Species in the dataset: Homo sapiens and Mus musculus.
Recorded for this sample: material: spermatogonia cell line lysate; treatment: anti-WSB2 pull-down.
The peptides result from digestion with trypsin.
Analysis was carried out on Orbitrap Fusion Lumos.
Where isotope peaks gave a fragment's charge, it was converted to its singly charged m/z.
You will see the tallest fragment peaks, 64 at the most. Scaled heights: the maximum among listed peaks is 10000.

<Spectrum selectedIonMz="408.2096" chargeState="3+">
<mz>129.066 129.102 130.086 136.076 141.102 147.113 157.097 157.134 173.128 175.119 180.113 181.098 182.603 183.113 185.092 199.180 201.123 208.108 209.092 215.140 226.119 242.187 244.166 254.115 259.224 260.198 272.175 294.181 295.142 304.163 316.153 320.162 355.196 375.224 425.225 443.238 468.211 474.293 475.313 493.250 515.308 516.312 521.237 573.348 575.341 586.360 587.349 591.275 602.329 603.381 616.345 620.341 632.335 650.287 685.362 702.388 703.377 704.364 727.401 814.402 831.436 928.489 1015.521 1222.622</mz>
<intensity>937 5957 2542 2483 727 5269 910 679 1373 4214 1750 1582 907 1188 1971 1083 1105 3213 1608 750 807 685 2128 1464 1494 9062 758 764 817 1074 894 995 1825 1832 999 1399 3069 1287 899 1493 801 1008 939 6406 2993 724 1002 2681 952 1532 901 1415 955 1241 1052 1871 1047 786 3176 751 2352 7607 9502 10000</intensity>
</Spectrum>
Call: QPS[-18.0106]PEEIRER
Confidence in the match: fair, 70%
Could also be: QPS[-18.0106]PEELRER [speculative, 15%]
Peaks accounted for (first sequence):
mz,ion
175.119,y1
304.163,y2
573.348,y4
702.388,y5
831.436,y6
928.489,y7
226.119,b2
295.142,b3
521.237,b5
650.287,b6
443.238,y3-NH3
685.362,y5-NH3
814.402,y6-NH3
208.108,b2-H2O
209.092,b2-NH3
1222.622,p